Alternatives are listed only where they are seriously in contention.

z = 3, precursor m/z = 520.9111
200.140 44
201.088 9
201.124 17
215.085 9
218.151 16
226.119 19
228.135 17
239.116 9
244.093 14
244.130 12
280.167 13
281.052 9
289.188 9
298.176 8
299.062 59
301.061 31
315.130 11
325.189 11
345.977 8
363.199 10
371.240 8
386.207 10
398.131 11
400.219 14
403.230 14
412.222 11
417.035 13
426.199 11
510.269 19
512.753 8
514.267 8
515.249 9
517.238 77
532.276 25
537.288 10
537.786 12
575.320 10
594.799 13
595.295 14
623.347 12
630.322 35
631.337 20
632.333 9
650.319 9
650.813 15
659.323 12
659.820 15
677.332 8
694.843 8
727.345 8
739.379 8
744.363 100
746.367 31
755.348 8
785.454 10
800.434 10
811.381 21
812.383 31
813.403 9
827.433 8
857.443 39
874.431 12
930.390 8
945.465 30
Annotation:
- 200.140: y2-18
- 201.124: y2-17
- 218.151: y2
- 244.093: b3
- 289.188: y3
- 315.130: int AQD
- 386.207: y4-17
- 403.230: y4
- 514.267: y5-18
- 515.249: y5-17
- 532.276: y5
- 537.288: y10^2
- 537.786: y10^2 13C
- 594.799: y11^2
- 631.337: y6
- 650.319: y12-18^2
- 650.813: y12-17^2
- 659.323: y12^2
- 659.820: y12^2 13C
- 694.843: y13^2
- 746.367: y7
- 874.431: y8
- 930.390: b9
- 945.465: y9
Peptide: N(deam)GAEDKAQDVENAAK
Probability correct: 95%
Not ruled out: none
Chemical formula: C62H101N19O28
Theoretical neutral mass: 1559.7063 Da
Precursor error: +3.3 ppm
Intensity explained: 34%
Bonds covered: 12 of 14
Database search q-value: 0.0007
Measured neutral mass: 1559.711 Da
Residues the ladder does not order: N1-G2, A14-K15

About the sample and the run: The sample is from Galleria mellonella. Conditions of this sample: material: saliva; time: larva; medium: beeswax. Proteolysis was carried out with trypsin. MS instrument: Q Exactive HF.